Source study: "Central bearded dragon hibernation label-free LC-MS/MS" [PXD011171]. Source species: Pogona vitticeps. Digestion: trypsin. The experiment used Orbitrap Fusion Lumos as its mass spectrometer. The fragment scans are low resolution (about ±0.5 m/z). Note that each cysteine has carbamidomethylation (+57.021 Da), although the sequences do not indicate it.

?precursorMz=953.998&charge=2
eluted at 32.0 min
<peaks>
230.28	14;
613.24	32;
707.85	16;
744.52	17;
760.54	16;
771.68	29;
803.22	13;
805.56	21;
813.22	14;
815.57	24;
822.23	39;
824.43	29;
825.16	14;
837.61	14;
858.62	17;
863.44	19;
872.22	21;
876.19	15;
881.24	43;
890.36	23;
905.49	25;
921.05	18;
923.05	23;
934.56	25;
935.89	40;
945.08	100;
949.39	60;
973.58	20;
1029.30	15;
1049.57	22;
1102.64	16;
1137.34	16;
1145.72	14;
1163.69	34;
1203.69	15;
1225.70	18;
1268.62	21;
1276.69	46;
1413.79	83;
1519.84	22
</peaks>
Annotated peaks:
805.56,y7
934.56,y8 +E
1049.57,y9 +D
1163.69,y10 +N
1276.69,y11 +L
1413.79,y12 +H
771.68,y13++ +K
822.23,y14++ +T
744.52,b6
858.62,b7 +N
973.58,b8 +D
1102.64,b9 +E
1203.69,b10 +T
1519.84,b13 +TSK
760.54,b13++
824.43,b14++ +Q
881.24,b15++ +I
1145.72,y10-H2O
813.22,y14-H2O++
613.24,b5-H2O
945.08,p-H2O++
Peptide candidates:
1. YTTKHLNDETTSKQIK (very strong)
PTMs: none
Calculated mass: 1905.9796 Da
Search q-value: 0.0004
Residues the ladder does not order: Y1-T2, T11-K13